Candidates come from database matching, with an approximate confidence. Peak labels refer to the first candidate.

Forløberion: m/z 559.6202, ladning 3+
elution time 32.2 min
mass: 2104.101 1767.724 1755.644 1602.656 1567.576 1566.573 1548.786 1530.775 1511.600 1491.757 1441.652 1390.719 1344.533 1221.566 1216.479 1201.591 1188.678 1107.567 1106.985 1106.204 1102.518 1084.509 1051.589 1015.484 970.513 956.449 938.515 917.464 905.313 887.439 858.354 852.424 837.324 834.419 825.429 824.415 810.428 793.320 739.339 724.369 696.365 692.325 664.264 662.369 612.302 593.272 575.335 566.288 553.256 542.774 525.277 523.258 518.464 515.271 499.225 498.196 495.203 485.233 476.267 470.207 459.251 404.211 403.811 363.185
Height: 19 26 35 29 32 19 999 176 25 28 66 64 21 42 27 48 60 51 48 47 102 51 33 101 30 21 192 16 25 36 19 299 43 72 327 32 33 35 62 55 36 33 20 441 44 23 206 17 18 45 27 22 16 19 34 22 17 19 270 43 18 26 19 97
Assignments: 363.19 [y(3)+], 404.21 [y(7)-H2O++], 476.27 [y(4)+], 575.34 [y(5)+], 662.37 [y(6)+], 739.34 [b(8)+], 810.43 [y(15)++], 825.43 [y(7)+], 834.42 [b(9)-H2O+], 852.42 [b(9)+], 938.52 [y(8)+], 1015.48 [b(10)+], 1051.59 [y(9)+], 1084.51 [b(11)-H2O+], 1102.52 [b(11)+], 1201.59 [b(12)+], 1390.72 [y(12)+], 1491.76 [y(13)+], 1530.78 [y(14)-H2O+], 1548.79 [y(14)+]
ID: GAGTSDHLLYSVLMGR
Conf.: very strong
Monoisotopic mass: 1675.8352 Da; Precursor mass error: +2.1 ppm; Bonds covered: 11 of 15; Observed mass: 1675.839 Da; Residues whose order the peaks leave open: S5-H7, M14-R16

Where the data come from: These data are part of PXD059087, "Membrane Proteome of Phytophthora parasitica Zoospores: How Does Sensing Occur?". The material is from Phytophthora nicotianae. Experimental condition: material: zoospore flagella membrane fraction; time: zoospore stage; medium: V8 liquid medium, then 2% water agar for 7 days, zoospores released in water; extract: membrane-enriched (Mem-PER), SDS-PAGE gel band in-gel tryptic digest. The proteins were cleaved with trypsin. Which instrument? timsTOF Pro.